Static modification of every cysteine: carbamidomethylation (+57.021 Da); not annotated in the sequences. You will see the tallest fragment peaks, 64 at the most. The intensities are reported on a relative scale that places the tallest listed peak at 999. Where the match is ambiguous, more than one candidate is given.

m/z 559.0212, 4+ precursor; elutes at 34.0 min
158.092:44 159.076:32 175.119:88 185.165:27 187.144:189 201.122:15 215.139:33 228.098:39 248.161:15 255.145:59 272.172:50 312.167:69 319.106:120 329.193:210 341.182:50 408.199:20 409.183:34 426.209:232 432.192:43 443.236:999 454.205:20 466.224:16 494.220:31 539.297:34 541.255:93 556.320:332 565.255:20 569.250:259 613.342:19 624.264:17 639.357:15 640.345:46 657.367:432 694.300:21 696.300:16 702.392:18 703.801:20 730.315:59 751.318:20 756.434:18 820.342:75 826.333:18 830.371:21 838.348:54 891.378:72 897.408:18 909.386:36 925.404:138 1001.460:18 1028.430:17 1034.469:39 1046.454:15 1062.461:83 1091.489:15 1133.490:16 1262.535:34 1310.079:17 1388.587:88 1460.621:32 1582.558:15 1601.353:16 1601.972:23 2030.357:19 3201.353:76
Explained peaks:
ion	m/z
y1	175.119
y2	272.172
y3	329.193
y4	443.236
y5	556.320
y6	657.367
y7	756.434
b2	159.076
b3	319.106
b4	432.192
b5	569.250
b7	826.333
b8	925.404
b9	1062.461
b10	1133.490
b11	1262.535
b13^2	703.801
y1-NH3	158.092
y2-NH3	255.145
y3-NH3	312.167
y4-NH3	426.209
y5-NH3	539.297
y6-H2O	639.357
y6-NH3	640.345
b13-H2O	1388.587
b14-H2O^2	730.315
b16-H2O^2	830.371
a5	541.255
a8	897.408
a9	1034.469
int TI-CO	187.144
int VT	201.122
int TI	215.139
int HPCV	494.220
int PCVHA	565.255
int PCVHAE	694.300
Candidates:
1) SACIHPCVHAEGSAVTINGPR - almost certain
Chemical formula: C92H149N31O30S2
Calculated monoisotopic mass: 2232.0528 Da
Precursor mass error: +1.3 ppm
Bond coverage: 17 of 20
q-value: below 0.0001
Protein match: S-methyl-5'-thioadenosine phosphorylase (I0B503)
Residues: 166-186
Precursor neutral mass: 2232.056 Da

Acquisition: Derived from Schistosoma mansoni. Experimental condition: material: esophageal fragment; time: adult, 45 days after mouse infection. Enzyme used for proteolysis: trypsin.